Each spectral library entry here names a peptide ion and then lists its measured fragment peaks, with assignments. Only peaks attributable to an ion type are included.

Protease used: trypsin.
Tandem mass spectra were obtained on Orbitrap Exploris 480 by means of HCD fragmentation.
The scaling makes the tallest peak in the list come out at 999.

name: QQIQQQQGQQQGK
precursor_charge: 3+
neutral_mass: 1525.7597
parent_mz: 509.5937
ms2:
- [129.10, 999, "y1-18"]
- [240.10, 437, "b2-17"]
- [257.13, 360, "b2"]
- [645.33, 331, "y6"]
- [370.21, 281, "b3"]
- [147.11, 261, "y1"]
- [480.26, 202, "b4-18"]
- [756.36, 191, "y7-17"]
- [204.14, 157, "y2"]
- [498.27, 156, "b4"]
- [239.11, 124, "b2-18"]
- [130.09, 118, "y1-17"]
Confidence: very high